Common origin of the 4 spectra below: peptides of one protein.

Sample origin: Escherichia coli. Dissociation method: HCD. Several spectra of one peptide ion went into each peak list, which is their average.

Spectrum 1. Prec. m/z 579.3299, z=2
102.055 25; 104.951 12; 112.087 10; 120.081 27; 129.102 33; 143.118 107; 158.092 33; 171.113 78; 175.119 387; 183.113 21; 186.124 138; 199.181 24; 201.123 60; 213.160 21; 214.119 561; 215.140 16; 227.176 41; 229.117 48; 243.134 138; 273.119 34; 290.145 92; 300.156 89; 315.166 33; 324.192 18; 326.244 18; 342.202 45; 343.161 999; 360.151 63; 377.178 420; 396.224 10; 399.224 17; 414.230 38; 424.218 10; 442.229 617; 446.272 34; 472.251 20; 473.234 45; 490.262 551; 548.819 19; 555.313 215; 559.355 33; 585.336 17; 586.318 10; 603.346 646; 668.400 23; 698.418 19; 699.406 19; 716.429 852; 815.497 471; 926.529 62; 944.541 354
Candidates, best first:
* [Carbamyl]-GIEVLLLSDR (confident, 99%)
What each peak is:
- E immonium, 102.055
- R-NH3 immonium, 112.087
- y1-NH3, 158.092
- y1, 175.119
- internal-LS-H2O, 183.113
- a2, 186.124
- internal-LL-CO, 199.181
- internal-LS, 201.123
- internal-VL, 213.160
- b2, 214.119
- internal-IE-CO, 215.140
- internal-LL, 227.176
- internal-EV, 229.117
- internal-IE, 243.134
- y2-NH3, 273.119
- y2, 290.145
- a3, 315.166
- internal-IEV-H2O, 324.192
- internal-VLL, 326.244
- internal-IEV, 342.202
- b3, 343.161
- y3-NH3, 360.151
- y3, 377.178
- a4, 414.230
- b4-H2O, 424.218
- b4, 442.229
- y4-H2O, 472.251
- y4-NH3, 473.234
- y4, 490.262
- b5, 555.313
- y5-H2O, 585.336
- y5-NH3, 586.318
- y5, 603.346
- b6, 668.400
- y6-H2O, 698.418
- y6-NH3, 699.406
- y6, 716.429
- y7, 815.497
- y8-H2O, 926.529
- y8, 944.541

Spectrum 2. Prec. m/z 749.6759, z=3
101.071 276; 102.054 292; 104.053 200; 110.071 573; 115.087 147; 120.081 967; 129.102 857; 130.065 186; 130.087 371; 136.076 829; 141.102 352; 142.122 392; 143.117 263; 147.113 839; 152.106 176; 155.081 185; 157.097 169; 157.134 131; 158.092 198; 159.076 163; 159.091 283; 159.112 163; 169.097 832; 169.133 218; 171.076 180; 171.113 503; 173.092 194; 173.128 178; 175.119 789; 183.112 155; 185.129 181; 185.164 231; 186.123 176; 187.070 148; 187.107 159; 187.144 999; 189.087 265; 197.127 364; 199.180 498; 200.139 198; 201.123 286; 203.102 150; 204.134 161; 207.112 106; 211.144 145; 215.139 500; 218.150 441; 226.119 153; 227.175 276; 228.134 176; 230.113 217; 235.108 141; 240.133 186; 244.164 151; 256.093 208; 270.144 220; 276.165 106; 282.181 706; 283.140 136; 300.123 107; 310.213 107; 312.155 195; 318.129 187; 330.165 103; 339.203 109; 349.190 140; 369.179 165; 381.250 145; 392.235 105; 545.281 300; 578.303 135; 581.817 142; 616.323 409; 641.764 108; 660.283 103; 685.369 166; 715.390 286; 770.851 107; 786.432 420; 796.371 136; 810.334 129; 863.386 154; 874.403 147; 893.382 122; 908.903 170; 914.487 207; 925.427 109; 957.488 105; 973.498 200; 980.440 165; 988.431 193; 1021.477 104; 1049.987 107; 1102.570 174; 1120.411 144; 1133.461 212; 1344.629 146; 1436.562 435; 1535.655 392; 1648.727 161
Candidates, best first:
* LTDTPAIVSTDADEMSTQMAK and a sodium ion in place of a proton (+21.982 Da), position not fixed by the fragments (confident, 99%)
What each peak is:
- Q immonium, 101.071
- E immonium, 102.054
- M immonium, 104.053
- y1-H2O, 129.102
- y1-NH3, 130.087
- y1, 147.113
- a2, 187.144
- b2-H2O, 197.127
- y2-H2O, 200.139
- y2-NH3, 201.123
- b2, 215.139
- y2, 218.150
- internal-TPA, 270.144
- internal-PAI, 282.181
- internal-TDT-H2O, 300.123
- b3-H2O, 312.155
- internal-TDT, 318.129
- b3, 330.165
- y3, 349.190
- internal-PAIV, 381.250
- y5, 578.303
- y7, 796.371
- y17(2+), 908.903
- y8, 925.427
- y10, 1133.461
- y13, 1436.562
- y14, 1535.655
- y15, 1648.727

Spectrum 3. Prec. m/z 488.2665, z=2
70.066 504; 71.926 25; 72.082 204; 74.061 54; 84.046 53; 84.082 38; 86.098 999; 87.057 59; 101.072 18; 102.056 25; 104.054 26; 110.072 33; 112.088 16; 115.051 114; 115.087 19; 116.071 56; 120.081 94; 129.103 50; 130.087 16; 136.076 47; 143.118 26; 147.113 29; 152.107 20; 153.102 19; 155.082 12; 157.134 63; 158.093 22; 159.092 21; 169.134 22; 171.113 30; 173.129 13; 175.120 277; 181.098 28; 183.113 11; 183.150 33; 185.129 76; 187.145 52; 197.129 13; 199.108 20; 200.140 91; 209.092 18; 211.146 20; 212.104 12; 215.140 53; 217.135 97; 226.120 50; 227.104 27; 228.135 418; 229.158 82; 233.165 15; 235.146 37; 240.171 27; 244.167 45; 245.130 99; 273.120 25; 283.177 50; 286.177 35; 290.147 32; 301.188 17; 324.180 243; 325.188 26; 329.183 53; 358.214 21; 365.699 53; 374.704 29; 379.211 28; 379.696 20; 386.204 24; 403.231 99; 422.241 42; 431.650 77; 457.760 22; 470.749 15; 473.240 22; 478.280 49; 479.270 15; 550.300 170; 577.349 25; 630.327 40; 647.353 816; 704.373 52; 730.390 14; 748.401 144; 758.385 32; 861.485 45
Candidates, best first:
* [Carbamyl]-ALTPFIDR (confident, 99%)
What each peak is:
- P immonium, 70.066
- T immonium, 74.061
- L/I immonium, 86.098
- a1, 87.057
- R-NH3 immonium, 112.088
- b1, 115.051
- F immonium, 120.081
- y1-NH3, 158.093
- internal-TP-CO, 171.113
- y1, 175.120
- internal-TP-H2O, 181.098
- internal-LT-CO, 187.145
- internal-LT-H2O, 197.129
- internal-TP, 199.108
- a2, 200.140
- internal-LT, 215.140
- internal-PF-CO, 217.135
- b2, 228.135
- internal-PF, 245.130
- y2-NH3, 273.120
- y2, 290.147
- a3, 301.188
- y5(2+), 324.180
- b3, 329.183
- internal-PFI, 358.214
- y6-H2O(2+), 365.699
- y6(2+), 374.704
- y3-NH3, 386.204
- y3, 403.231
- y7-H2O(2+), 422.241
- internal-PFID, 473.240
- y4, 550.300
- y5-NH3, 630.327
- y5, 647.353
- y6-H2O, 730.390
- y6, 748.401
- y7, 861.485

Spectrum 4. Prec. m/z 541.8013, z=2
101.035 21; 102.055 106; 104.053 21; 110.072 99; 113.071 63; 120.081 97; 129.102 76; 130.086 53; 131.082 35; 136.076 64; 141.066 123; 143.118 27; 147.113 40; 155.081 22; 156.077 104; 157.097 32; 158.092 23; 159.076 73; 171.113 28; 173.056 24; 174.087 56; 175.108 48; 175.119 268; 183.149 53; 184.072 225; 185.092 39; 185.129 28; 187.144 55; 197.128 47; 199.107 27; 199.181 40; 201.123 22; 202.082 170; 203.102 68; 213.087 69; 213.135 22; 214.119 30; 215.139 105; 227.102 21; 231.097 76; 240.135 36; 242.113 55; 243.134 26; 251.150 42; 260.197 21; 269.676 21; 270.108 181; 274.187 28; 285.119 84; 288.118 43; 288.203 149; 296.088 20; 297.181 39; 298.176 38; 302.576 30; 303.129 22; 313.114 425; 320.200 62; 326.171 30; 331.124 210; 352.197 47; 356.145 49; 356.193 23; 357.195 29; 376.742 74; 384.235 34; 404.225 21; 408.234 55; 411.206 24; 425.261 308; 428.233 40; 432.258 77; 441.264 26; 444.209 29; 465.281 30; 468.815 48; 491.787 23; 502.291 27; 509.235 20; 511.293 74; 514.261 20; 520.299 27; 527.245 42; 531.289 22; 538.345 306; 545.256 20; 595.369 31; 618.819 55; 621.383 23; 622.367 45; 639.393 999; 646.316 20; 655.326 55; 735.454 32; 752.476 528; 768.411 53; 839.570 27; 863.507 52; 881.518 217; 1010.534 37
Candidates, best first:
* [Carbamyl]-GTEITLHLR (confident, 99%)
What each peak is:
- b1, 101.035
- E immonium, 102.055
- H immonium, 110.072
- y1-NH3, 158.092
- a2, 174.087
- y1, 175.119
- b2-H2O, 184.072
- internal-IT-CO, 187.144
- internal-IT-H2O, 197.128
- b2, 202.082
- internal-TE-CO, 203.102
- internal-TE-H2O, 213.087
- internal-IT, 215.139
- internal-TE, 231.097
- internal-EI, 243.134
- internal-LH, 251.150
- y4(2+), 269.676
- y2, 288.203
- a3, 303.129
- b3-H2O, 313.114
- y5(2+), 320.200
- b3, 331.124
- internal-TLH, 352.197
- y6(2+), 376.742
- y3-NH3, 408.234
- y3, 425.261
- y7-H2O(2+), 432.258
- y7(2+), 441.264
- b4, 444.209
- internal-ITLH, 465.281
- y8(2+), 491.787
- b5-H2O, 527.245
- y4, 538.345
- b5, 545.256
- y5-H2O, 621.383
- y5-NH3, 622.367
- y5, 639.393
- y6-NH3, 735.454
- y6, 752.476
- y7-H2O, 863.507
- y7, 881.518

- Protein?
  Chaperone protein HtpG (htpG, P0A6Z3).

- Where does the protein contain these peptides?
  GTEITLHLR (173-181), GIEVLLLSDR (454-463), ALTPFIDR (507-514), LTDTPAIVSTDADEMSTQMAK (532-552).

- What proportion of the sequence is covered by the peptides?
  Covered: 48 of 624 residues = 8%.